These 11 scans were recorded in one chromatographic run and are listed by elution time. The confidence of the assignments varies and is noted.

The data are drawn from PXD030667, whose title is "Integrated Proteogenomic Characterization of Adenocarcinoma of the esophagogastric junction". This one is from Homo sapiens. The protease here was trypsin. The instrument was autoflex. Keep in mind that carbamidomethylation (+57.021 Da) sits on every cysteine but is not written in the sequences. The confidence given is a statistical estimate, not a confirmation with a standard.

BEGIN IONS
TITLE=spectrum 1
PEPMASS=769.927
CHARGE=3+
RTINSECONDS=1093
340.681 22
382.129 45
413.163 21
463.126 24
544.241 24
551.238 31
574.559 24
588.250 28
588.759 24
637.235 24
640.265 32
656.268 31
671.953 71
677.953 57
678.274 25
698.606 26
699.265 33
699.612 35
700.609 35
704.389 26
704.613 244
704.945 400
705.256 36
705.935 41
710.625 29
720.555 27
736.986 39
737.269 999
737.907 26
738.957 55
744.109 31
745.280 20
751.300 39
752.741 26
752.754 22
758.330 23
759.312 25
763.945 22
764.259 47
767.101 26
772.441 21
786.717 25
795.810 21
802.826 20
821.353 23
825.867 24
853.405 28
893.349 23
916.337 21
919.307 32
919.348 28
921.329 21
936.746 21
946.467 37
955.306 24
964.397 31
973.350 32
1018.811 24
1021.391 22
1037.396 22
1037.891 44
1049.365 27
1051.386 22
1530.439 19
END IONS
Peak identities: none made
Top hit: no peptide assigned
Neutral mass: 2306.759 Da

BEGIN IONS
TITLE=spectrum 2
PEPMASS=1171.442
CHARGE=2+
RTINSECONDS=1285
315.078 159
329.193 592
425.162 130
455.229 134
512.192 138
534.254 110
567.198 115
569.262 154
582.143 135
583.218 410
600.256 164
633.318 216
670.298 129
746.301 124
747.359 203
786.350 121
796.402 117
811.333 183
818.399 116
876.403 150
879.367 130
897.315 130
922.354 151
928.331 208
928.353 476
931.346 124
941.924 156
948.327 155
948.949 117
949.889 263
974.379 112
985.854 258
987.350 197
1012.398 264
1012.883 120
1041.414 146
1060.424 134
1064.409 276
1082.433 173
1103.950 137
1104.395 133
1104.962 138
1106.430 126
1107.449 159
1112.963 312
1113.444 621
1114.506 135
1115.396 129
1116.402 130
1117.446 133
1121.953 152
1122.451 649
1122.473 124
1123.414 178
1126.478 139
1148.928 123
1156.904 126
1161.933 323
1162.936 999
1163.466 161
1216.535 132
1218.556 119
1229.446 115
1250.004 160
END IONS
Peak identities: 329.193 (y3 +PGR), 583.218 (y5 +S(ph)S), 1115.396 (y10), 1229.446 (y11 +N), 928.353 (y17++), 985.854 (y18++ +N(deam)), 746.301 (b7), 1012.398 (b9 +EH), 1113.444 (b10 +T), 897.315 (y8-NH3), 879.367 (y17-H3PO4++), 1122.451 (p-H3PO4++), 1162.936 (p-NH3++), 1116.402 (y10 isotope)
Top hit: EELN(deam)GAMEHTNSNESDS(ph)SPGR (30%)
Neutral mass: 2340.869 Da

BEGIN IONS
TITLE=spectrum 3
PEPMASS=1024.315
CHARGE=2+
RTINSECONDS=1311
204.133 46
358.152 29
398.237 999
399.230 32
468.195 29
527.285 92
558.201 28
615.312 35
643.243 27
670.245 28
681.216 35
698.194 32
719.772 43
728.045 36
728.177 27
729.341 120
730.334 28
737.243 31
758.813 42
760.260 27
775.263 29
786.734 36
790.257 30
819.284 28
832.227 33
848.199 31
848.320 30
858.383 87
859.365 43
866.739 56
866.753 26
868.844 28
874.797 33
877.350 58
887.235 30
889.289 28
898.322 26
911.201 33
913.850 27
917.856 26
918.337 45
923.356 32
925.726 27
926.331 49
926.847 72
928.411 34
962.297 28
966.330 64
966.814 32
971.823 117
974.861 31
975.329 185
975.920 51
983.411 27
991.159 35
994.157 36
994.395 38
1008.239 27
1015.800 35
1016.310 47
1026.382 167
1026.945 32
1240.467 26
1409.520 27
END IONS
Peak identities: 204.133 (y2 +GK), 398.237 (y4 +PP), 527.285 (y5 +E), 729.341 (y7 +DS), 858.383 (y8 +E), 866.753 (y14++), 681.216 (b6-H3PO4), 848.199 (b7-H3PO4), 975.329 (p-H3PO4++), 1015.800 (p-NH3++), 1016.310 (p-NH3++ isotope)
Top hit: SDIES(ph)S(ph)S(ph)DEEDSEPPGK (40%) or S(ph)DIES(ph)SS(ph)DEEDSEPPGK (30%) or S(ph)DIESS(ph)S(ph)DEEDSEPPGK (20%)
Neutral mass: 2046.615 Da

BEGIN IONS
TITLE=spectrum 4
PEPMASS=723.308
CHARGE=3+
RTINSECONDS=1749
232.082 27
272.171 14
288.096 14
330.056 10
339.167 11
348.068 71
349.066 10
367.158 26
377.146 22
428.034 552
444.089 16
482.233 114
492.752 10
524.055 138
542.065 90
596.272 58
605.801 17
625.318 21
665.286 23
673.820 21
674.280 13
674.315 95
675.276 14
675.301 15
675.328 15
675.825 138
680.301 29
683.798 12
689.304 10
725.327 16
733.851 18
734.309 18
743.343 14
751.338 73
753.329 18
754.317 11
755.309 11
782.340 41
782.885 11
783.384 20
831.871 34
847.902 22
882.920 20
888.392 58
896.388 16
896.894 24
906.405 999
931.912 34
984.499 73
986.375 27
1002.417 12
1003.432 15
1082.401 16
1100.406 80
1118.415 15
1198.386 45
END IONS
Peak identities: 689.304 (y12++), 782.340 (y14++ +DA), 831.871 (y15++ +V), 896.388 (y16++ +E), 931.912 (y17++ +A), 665.286 (y18+++ +M), 377.146 (b4), 680.301 (y12-H2O++), 675.825 (y13-H3PO4++), 782.885 (y15-H3PO4++), 882.920 (y17-H3PO4++), 288.096 (b3-H2O), 783.384 (y15-H3PO4++ isotope), 896.894 (y16++ isotope)
Top hit: SSMAEVDAAM(ox)AARPHS(ph)IDGR (90%)
Calculated monoisotopic mass: 2166.9188 Da
Neutral mass: 2166.902 Da
Cleavage: one end was not made by the enzyme

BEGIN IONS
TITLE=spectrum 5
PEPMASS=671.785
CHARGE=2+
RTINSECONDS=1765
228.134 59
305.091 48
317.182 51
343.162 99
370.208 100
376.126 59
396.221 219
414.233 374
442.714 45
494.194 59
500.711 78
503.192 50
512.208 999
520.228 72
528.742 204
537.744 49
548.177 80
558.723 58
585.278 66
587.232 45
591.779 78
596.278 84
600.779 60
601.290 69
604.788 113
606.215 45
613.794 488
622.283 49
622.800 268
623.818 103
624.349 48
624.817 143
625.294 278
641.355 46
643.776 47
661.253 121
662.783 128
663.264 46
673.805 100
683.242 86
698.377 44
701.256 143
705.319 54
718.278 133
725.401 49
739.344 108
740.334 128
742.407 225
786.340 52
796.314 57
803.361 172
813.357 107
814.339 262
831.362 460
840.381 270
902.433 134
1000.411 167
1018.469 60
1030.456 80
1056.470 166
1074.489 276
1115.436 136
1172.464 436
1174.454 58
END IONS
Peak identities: 512.208 (y4), 625.294 (y5 +L), 739.344 (y6 +N), 840.381 (y7 +T), 1000.411 (y8 +C), 500.711 (y8++), 1115.436 (y9 +D), 1172.464 (y10 +G), 228.134 (b3 +GIG), 343.162 (b4 +D), 503.192 (b5 +C), 718.278 (b7 +TN), 831.362 (b8 +L), 317.182 (y3-H3PO4), 414.233 (y4-H3PO4), 494.194 (y4-H2O), 641.355 (y6-H3PO4), 742.407 (y7-H3PO4), 902.433 (y8-H3PO4), 1074.489 (y10-H3PO4), 537.744 (y10-H3PO4++), 701.256 (b7-NH3), 813.357 (b8-H2O), 814.339 (b8-NH3), 622.800 (p-H3PO4++), 662.783 (p-H2O++), 663.264 (p-NH3++), 376.126 (CTN internal)
Top hit: GIGDCTNLPTS(ph)K (85%) or GIGDCTNLPT(ph)SK (15%)
Calculated monoisotopic mass: 1341.5636 Da
Neutral mass: 1341.555 Da
Cleavage: one end was not made by the enzyme

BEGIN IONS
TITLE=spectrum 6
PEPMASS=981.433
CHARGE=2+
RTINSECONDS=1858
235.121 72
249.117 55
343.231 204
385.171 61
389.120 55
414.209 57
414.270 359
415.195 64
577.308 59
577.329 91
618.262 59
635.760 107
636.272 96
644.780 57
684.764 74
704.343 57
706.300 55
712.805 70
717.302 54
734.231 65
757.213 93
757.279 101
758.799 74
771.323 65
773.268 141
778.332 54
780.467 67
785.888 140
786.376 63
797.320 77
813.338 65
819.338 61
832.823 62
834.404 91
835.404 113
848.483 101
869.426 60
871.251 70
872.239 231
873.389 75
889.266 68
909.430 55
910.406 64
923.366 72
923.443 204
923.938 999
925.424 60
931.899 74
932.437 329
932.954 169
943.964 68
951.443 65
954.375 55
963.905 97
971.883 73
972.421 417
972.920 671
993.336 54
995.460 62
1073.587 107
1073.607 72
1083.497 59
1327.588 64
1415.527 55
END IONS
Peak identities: 343.231 (y3 +PVK), 414.270 (y4 +A), 577.329 (y5 +Y), 848.483 (y8 +AVT), 1073.607 (y10 +PQ), 889.266 (b7), 757.213 (b6-NH3), 871.251 (b7-H2O), 872.239 (b7-NH3), 684.764 (b12-NH3++), 932.437 (p-H3PO4++), 972.421 (p-H2O++), 972.920 (p-NH3++)
Top hit: QS(ph)PHDEDPQAVTYAPVK (65%)
Neutral mass: 1960.851 Da

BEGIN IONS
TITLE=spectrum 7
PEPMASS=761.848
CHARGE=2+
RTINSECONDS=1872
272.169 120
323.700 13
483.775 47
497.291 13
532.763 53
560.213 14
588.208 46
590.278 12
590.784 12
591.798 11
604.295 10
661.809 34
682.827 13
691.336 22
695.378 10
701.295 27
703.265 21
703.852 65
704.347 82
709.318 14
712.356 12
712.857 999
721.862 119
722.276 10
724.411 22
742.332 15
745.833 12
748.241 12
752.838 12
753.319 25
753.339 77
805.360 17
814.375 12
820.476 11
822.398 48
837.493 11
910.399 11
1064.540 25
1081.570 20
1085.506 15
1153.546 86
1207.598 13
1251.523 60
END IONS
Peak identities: 588.208 (y5), 701.295 (y6 +L), 814.375 (y7 +L), 709.318 (b6), 822.398 (b7 +L), 1153.546 (b10 +LSM), 712.857 (p-H3PO4++), 752.838 (p-H2O++), 753.339 (p-NH3++)
Top hit: VEMVYSLLSMLGT(ph) (35%) or VEMVYSLLS(ph)MLGT (20%)
Neutral mass: 1521.681 Da

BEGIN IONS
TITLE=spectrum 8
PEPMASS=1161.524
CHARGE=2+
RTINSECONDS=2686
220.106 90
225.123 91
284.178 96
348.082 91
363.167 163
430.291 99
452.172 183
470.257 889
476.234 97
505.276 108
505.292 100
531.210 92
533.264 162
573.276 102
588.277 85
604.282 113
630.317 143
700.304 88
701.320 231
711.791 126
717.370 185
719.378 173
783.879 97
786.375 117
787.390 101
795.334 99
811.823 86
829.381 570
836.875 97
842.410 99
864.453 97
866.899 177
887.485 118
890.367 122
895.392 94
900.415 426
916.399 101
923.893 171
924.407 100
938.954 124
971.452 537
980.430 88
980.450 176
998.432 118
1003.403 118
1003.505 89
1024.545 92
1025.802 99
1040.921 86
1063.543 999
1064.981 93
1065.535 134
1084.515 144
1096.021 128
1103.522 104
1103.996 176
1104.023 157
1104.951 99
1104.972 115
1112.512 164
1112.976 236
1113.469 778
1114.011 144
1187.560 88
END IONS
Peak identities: 701.320 (y7), 829.381 (y9 +GA), 900.415 (y10 +A), 971.452 (y11 +A), 895.392 (y18++), 923.893 (y19++ +G), 980.450 (y20++ +L), 363.167 (b3 +YAQ), 533.264 (b5 +LG), 630.317 (b6 +P), 717.370 (b7 +S), 786.375 (b8-H3PO4), 505.276 (a5)
Top hit: YAQLGPSS(ph)PEQLAAGAEEGGGPR (75%) or YAQLGPS(ph)SPEQLAAGAEEGGGPR (15%)
Neutral mass: 2321.033 Da

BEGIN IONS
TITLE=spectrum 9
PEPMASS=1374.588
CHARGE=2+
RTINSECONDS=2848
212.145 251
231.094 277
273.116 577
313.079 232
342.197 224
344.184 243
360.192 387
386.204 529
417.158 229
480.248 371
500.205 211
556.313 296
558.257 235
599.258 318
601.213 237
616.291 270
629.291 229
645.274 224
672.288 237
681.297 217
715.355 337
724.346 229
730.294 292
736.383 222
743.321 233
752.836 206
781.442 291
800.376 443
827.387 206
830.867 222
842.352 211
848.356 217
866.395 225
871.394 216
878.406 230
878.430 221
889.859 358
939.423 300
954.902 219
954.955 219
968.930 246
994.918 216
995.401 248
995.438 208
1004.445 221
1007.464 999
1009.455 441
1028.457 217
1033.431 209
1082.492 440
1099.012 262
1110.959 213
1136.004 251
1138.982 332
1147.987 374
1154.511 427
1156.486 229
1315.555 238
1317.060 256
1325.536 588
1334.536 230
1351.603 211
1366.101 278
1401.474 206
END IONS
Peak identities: 231.094 (y2 +PD), 344.184 (y3 +L), 616.291 (y6 +SGQ), 715.355 (y7 +V), 878.430 (b7), 1007.464 (b8 +E), 1138.982 (b21++), 599.258 (y6-NH3), 360.192 (b3-H2O), 1366.101 (p-NH3++)
Top hit: YTLENKEEGSLS(ph)DTEADAVSGQLPD (35%) or YTLENKEEGS(ph)LSDTEADAVSGQLPD (25%) or YTLENKEEGSLSDT(ph)EADAVSGQLPD (5%)
Neutral mass: 2747.161 Da

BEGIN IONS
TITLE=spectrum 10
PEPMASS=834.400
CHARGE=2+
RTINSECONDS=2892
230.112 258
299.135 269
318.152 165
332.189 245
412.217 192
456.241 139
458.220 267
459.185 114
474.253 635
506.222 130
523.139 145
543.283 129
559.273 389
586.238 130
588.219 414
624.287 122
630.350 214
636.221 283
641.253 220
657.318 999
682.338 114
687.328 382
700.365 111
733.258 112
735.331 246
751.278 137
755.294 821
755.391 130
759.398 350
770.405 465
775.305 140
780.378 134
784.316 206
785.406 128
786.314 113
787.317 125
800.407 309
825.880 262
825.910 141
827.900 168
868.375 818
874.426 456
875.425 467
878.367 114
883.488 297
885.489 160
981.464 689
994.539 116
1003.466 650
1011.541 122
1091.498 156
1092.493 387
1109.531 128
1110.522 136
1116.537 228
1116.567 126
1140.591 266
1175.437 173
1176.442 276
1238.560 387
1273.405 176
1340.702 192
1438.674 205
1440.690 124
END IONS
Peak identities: 474.253 (y4), 641.253 (y5 +S(ph)), 755.294 (y6 +N), 868.375 (y7 +L), 981.464 (y8 +L), 1109.531 (y9 +Q), 1238.560 (y10 +E), 1438.674 (y12 +SL), 230.112 (b2 +TQ), 559.273 (b5 +SLE), 687.328 (b6 +Q), 800.407 (b7 +L), 456.241 (y4-H2O), 543.283 (y5-H3PO4), 657.318 (y6-H3PO4), 770.405 (y7-H3PO4), 883.488 (y8-H3PO4), 1011.541 (y9-H3PO4), 1091.498 (y9-H2O), 1092.493 (y9-NH3), 1140.591 (y10-H3PO4), 1340.702 (y12-H3PO4), 299.135 (b3-H2O), 412.217 (b4-H2O), 785.406 (p-H3PO4++), 825.880 (p-NH3++), 458.220 (QSLE internal)
Top hit: TQSLEQLLNS(ph)PETK (98%)
Calculated monoisotopic mass: 1666.7815 Da
Neutral mass: 1666.785 Da
Cleavage: one end was not made by the enzyme

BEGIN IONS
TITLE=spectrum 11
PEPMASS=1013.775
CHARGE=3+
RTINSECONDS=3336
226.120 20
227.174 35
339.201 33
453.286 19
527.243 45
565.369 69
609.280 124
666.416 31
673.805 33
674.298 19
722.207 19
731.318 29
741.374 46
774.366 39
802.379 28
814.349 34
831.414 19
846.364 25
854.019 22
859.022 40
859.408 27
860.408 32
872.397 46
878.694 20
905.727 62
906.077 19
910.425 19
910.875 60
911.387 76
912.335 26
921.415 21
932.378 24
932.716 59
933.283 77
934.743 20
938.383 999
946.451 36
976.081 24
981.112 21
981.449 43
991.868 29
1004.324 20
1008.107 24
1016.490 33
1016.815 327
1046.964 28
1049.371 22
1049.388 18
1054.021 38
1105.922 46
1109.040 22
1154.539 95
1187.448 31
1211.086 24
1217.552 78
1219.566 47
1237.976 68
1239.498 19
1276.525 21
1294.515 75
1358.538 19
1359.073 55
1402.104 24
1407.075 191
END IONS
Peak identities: 802.379 (y6), 859.408 (y7 +G), 946.451 (y8 +S), 1217.552 (y11 +PSS), 609.280 (y11++), 673.805 (y12++ +E), 872.397 (y16++), 731.318 (b8), 912.335 (b9 +T(ph)), 1294.515 (b13), 814.349 (b9-H3PO4), 860.408 (y7 isotope)
Top hit: AIGSGESET(ph)PPSTPTAQEPSSSGGFEFFR as its M+2 isotope (80%)
Neutral mass: 3038.303 Da (M+2 peak)